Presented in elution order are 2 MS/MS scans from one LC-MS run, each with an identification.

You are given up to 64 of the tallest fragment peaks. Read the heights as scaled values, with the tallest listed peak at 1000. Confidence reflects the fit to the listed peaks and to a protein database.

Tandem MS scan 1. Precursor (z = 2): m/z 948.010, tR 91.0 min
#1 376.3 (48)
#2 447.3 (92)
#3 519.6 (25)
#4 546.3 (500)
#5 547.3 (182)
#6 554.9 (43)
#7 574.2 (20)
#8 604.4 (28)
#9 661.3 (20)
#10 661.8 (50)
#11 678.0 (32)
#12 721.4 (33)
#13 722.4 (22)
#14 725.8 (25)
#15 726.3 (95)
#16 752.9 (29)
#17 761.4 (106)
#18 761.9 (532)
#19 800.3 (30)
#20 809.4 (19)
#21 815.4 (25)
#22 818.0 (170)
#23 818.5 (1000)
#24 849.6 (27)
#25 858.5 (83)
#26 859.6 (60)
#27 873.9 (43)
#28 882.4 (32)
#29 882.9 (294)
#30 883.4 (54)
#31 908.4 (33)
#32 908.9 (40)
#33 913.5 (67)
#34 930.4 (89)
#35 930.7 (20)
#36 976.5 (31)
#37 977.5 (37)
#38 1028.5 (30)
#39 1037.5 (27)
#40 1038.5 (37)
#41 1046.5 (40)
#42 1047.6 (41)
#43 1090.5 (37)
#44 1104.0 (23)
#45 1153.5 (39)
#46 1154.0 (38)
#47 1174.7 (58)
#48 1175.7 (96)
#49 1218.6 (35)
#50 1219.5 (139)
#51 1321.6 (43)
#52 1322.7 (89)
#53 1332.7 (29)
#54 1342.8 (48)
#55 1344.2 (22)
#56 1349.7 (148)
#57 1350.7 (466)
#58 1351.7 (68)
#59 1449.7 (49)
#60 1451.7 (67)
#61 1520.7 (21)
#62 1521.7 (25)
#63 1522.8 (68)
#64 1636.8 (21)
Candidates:
#1 (tmtpro)-AAVPSGASTGAFEAIEL [99%]
Monoisotopic mass: 1894.0008 Da; Explained intensity: 23%; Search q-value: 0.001; Source protein: Enolase (eno, A0ABY3WSE9); Protein positions: 35-51; Protein's organism: Streptomyces formicae; Observed mass: 1894.005 Da
Assignments: b1 (376.3); b2 (447.3); b3 (546.3); b3 iso1 (547.3); y5 (574.2); y6 (721.4); b7 (858.5); b9-18 (1028.5); y10 (1037.5); b9 (1046.5); y11-18 (1090.5); b11 (1174.7); b12 (1321.6); y14 (1349.7); b14 (1521.7)

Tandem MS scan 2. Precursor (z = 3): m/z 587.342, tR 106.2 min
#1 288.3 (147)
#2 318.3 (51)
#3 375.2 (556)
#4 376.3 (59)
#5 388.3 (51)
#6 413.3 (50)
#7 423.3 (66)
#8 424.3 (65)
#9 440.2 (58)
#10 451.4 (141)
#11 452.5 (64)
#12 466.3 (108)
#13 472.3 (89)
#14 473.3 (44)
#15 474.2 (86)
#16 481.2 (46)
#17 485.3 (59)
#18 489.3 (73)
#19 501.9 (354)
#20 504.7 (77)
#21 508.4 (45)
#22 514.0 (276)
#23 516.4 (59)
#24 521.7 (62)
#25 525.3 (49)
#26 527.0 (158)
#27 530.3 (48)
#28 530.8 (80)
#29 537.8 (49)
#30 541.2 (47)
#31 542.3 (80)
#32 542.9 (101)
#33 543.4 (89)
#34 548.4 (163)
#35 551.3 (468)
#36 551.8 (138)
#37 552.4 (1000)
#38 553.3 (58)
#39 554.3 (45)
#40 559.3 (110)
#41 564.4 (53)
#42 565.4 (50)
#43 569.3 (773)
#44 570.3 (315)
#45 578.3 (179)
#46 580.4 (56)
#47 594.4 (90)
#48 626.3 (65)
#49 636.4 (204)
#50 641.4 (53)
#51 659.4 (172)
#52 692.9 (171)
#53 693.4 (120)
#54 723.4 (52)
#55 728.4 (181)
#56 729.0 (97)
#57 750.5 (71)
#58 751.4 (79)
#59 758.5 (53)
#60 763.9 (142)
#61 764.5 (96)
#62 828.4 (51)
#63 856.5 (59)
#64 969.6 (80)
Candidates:
#1 (tmtpro)-LVDIGEAVGIIAAQS [90%]
Monoisotopic mass: 1759.0052 Da; Explained intensity: 22%; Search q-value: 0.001; Source protein: DNA-directed RNA polymerase subunit beta' (rpoC, A0ABY3WDV2); Protein positions: 987-1001; Protein's organism: Streptomyces formicae; Observed mass: 1759.004 Da
Assignments: y5-17 (472.3); b7^2 (501.9); b8-18^2 (542.3); b8^2 (551.3); b10^2 (636.4); y7 (659.4); b11^2 (692.9); b12^2 (728.4); y8 (758.5); b13^2 (763.9)

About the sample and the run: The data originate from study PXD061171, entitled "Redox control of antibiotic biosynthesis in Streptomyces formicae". Species of origin: Streptomyces formicae. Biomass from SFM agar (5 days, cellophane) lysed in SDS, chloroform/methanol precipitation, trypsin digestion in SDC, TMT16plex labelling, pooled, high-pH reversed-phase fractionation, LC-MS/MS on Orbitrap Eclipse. Sample conditions: material: whole-cell biomass; medium: SFM agar; time: 5 days growth. Digestion: trypsin. Acquisition details: instrument Orbitrap Eclipse, fragmentation CID. Fragment tolerance: 0.5 m/z.